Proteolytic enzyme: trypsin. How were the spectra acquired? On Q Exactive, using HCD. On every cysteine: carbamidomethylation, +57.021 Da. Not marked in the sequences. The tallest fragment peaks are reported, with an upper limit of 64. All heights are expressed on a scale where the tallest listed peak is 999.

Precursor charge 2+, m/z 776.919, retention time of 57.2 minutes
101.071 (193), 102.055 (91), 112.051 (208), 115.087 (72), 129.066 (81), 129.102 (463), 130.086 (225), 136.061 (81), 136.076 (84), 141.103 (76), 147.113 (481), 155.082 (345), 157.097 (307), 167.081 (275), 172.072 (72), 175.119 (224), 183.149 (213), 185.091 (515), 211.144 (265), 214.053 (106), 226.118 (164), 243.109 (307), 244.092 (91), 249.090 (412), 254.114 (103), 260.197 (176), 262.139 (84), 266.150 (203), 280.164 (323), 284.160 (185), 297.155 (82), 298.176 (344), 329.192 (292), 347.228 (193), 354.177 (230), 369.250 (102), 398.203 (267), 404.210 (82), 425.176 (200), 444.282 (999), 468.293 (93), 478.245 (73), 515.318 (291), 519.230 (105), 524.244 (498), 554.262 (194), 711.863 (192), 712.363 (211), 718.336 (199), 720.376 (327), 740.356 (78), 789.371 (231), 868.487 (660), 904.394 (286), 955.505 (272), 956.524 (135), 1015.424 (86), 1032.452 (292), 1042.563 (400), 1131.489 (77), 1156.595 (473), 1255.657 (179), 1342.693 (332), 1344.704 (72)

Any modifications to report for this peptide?
Modifications to report: none.

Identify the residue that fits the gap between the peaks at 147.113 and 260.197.
The gap amounts to 113.084; the matching residue is leucine or isoleucine (L/I) at residue mass 113.084.

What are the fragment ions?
{"147.113": "y1 +K", "260.197": "y2 +L", "347.228": "y3 +S", "444.282": "y4 +P", "515.318": "y5 +A", "868.487": "y8 +PQQ", "1042.563": "y10 +SS", "1156.595": "y11 +N", "1255.657": "y12 +V", "1342.693": "y13 +S", "720.376": "y14++ +P", "211.144": "b2 +LP", "298.176": "b3 +S", "129.102": "y1-H2O", "130.086": "y1-NH3", "711.863": "y14-NH3++", "280.164": "b3-H2O", "183.149": "a2", "157.097": "int(PS-CO)", "167.081": "int(PS-H2O)", "185.091": "int(PS)", "226.118": "int(PQ)", "266.150": "int(PSV-H2O)", "284.160": "int(PSV)", "297.155": "int(QAP)", "354.177": "int(PQQ)", "398.203": "int(PSVN)", "101.071": "immonium Q", "712.363": "y14-NH3++ M+1"}

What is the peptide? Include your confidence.
LPSVNSSPQQAPSLK 99%

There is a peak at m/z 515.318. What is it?
What appears at m/z 515.318 is y5, namely the last 5 residues (APSLK), charge 1+.